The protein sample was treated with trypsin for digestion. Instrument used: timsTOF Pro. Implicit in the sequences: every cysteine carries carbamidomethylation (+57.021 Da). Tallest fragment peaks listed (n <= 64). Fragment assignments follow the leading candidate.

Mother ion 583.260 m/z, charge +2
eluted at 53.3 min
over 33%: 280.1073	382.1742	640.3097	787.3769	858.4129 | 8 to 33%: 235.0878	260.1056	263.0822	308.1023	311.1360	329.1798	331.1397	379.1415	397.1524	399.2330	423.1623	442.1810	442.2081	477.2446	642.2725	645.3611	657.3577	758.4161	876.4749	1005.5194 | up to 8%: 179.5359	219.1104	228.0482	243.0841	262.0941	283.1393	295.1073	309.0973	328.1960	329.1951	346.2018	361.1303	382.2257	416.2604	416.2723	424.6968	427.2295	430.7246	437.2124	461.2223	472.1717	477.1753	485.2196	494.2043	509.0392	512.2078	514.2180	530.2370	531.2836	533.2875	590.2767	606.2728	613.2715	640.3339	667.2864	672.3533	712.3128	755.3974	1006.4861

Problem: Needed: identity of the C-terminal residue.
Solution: Residue: lysine (K).

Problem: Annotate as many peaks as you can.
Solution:
* 346.20 = y3 +QAK
* 477.24 = y4 +M
* 640.31 = y5 +Y
* 787.38 = y6 +F
* 858.41 = y7 +A
* 308.10 = b2 +CF
* 379.14 = b3 +A
* 328.20 = y3-H2O
* 329.18 = y3-NH3
* 361.13 = b3-H2O
* 280.11 = a2
* 219.11 = int(FA)
* 260.11 = int(MQ)
* 295.11 = int(YM)
* 311.14 = int(FY)
* 331.14 = int(MQA)
* 382.17 = int(AFY)
* 494.20 = int(YMQA)

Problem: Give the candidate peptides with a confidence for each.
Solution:
#1 CFAFYMQAK: confident